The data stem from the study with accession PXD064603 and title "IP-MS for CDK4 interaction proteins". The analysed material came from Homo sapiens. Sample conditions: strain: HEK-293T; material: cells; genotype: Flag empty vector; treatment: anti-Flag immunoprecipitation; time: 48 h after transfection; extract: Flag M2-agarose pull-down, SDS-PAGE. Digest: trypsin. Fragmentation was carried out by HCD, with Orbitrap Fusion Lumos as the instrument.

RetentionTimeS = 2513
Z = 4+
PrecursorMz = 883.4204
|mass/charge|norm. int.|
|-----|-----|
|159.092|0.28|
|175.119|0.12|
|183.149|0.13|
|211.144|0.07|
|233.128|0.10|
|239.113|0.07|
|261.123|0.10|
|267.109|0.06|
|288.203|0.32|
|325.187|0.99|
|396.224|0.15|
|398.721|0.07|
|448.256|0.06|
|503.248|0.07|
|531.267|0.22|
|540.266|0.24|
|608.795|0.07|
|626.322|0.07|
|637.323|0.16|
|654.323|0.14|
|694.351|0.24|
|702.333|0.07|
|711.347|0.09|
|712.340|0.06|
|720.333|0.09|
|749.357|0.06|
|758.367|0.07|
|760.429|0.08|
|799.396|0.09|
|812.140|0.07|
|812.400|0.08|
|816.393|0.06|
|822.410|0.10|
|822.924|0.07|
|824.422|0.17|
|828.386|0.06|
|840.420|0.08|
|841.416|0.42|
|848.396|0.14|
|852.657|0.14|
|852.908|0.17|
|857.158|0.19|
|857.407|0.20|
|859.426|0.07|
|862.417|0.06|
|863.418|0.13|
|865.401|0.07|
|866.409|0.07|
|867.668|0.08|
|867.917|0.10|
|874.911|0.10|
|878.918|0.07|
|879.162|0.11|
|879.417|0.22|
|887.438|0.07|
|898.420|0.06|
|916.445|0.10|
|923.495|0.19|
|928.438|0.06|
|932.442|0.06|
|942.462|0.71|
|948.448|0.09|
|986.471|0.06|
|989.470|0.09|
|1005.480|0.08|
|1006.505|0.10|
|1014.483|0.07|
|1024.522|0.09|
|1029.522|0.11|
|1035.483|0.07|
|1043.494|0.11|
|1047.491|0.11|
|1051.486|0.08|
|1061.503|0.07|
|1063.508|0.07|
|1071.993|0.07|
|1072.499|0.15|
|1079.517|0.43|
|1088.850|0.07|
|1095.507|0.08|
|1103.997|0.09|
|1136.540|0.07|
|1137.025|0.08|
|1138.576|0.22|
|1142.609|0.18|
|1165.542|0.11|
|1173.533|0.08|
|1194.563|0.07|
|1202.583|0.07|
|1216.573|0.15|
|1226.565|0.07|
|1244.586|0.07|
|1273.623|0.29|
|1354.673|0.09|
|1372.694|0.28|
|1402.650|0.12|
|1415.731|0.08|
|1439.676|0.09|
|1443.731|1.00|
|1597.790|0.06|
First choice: YPIEHGIITNWDD(cam)M(ox)EKIWHHTFYNELR, 25%; alternatively YPIEHGIITNWDDM(ox)E(cam)KIWHHTFYNELR, 25%; alternatively YPIEHGIITNWD(cam)DM(ox)EKIWHHTFYNELR, 20%
Measured neutral mass: 3529.652 Da
Assignments for the first candidate: immonium W (159.092), y1 (175.119), a2 (233.128), b2 (261.123), y2 (288.203), b4 (503.248), y8-H2O^2 (531.267), y8^2 (540.266), y9^2 (608.795), b11-NH3^2 (654.323), y5 (694.351), b12-H2O^2 (711.347), b12^2 (720.333), y11-H2O^2 (749.357), y11^2 (758.367), y12^2 (822.410), y6 (841.416), prec-H2O^4 (878.918), prec-NH3^4 (879.162), prec-NH3^4 M+1 (879.417), b8 (923.495), y7 (942.462), b9 (1024.522), y8-H2O (1061.503), y16-CH4SO^2 (1071.993), y16-CH4SO^2 M+1 (1072.499), y8 (1079.517), y16-NH3^2 (1095.507), y16^2 (1103.997), b10 (1138.576), y9 (1216.573), b19^2 (1226.565), y10 (1402.650), b12 (1439.676)